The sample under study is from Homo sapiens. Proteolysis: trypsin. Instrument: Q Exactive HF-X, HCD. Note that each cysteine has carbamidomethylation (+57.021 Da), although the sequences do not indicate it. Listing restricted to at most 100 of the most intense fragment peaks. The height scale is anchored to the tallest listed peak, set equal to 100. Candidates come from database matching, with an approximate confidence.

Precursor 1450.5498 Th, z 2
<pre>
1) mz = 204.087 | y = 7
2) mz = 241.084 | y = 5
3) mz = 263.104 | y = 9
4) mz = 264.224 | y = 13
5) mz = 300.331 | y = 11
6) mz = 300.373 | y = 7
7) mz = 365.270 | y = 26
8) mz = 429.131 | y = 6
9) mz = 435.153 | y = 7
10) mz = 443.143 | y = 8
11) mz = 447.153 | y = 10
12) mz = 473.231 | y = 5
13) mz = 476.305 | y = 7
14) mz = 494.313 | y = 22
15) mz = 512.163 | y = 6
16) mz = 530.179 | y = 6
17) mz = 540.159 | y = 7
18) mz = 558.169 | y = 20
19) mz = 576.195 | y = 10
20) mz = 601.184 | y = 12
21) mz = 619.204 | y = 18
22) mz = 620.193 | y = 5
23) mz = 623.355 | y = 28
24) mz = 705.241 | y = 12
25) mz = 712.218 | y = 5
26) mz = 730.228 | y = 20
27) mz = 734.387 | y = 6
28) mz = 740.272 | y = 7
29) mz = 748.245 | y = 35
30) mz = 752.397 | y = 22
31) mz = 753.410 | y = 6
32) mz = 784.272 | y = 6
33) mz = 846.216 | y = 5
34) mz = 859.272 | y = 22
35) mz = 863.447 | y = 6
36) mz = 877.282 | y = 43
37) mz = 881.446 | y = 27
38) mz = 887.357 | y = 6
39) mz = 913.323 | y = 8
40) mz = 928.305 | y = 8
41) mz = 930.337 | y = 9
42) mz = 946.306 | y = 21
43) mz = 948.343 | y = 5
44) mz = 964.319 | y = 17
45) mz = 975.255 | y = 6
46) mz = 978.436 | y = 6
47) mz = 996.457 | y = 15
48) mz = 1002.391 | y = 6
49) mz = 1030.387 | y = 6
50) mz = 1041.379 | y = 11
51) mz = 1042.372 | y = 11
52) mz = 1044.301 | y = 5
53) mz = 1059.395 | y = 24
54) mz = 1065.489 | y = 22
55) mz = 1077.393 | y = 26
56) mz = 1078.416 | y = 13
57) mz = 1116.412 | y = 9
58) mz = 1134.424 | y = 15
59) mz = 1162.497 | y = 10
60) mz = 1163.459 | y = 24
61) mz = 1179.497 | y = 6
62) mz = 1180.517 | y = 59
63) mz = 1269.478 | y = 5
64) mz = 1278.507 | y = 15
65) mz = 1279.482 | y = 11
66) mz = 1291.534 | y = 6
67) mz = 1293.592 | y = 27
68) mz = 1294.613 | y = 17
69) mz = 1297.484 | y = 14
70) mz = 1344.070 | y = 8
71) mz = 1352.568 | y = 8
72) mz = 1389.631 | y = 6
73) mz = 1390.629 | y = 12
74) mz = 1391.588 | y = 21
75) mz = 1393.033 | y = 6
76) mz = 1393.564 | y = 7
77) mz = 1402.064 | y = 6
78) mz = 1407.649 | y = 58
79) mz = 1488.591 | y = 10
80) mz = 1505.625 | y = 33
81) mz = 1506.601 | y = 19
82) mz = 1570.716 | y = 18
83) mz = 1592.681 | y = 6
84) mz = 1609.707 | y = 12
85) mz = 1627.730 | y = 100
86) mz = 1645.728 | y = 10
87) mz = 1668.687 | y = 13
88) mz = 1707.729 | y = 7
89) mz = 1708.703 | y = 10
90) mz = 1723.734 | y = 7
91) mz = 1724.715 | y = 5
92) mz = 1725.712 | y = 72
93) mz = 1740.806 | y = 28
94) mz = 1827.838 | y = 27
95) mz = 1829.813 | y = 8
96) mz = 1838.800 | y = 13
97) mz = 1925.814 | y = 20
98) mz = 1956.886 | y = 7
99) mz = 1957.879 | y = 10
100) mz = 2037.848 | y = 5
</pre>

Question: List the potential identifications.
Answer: GDFDS(+79.97)DEESLGYNLDS(+79.97)DEEEETLK(+4.03)
Estimated probability: 99%

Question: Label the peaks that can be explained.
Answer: 264.224 -> y(2) | 365.270 -> y(3) | 494.313 -> y(4) | 623.355 -> y(5) | 752.397 -> y(6) | 881.446 -> y(7) | 996.457 -> y(8) | 1163.459 -> y(9) | 1278.507 -> y(10) | 1391.588 -> y(11) | 1505.625 -> y(12) | 1668.687 -> y(13) | 1725.712 -> y(14) | 1838.800 -> y(15) | 1925.814 -> y(16) | 435.153 -> b(4) | 846.216 -> b(7) | 975.255 -> b(8) | 476.305 -> y(4)-H2O | 734.387 -> y(6)-H2O | 1065.489 -> y(9)-H3PO4 | 1180.517 -> y(10)-H3PO4 | 1293.592 -> y(11)-H3PO4 | 1407.649 -> y(12)-H3PO4 | 1488.591 -> y(12)-NH3 | 1570.716 -> y(13)-H3PO4 | 1627.730 -> y(14)-H3PO4 | 1708.703 -> y(14)-NH3 | 1740.806 -> y(15)-H3PO4 | 1827.838 -> y(16)-H3PO4 | 1956.886 -> y(17)-H3PO4 | 2037.848 -> y(17)-NH3 | 619.204 -> b(6)-H3PO4 | 748.245 -> b(7)-H3PO4 | 877.282 -> b(8)-H3PO4 | 964.319 -> b(9)-H3PO4 | 1044.301 -> b(9)-H2O | 1077.393 -> b(10)-H3PO4 | 1134.424 -> b(11)-H3PO4 | 1297.484 -> b(12)-H3PO4 | 263.104 -> DF internal | 1957.879 -> y(17)-H3PO4 iso1

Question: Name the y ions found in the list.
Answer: y2, y3, y4, y5, y6, y7, y8, y9, y10, y11, y12, y13, y14, y15 and y16.

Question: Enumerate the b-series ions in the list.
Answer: b4, b7 and b8.

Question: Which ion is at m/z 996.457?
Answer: The annotation at m/z 996.457 is y(8), which stands for the last 8 residues (DEEEETLK), charge 1+.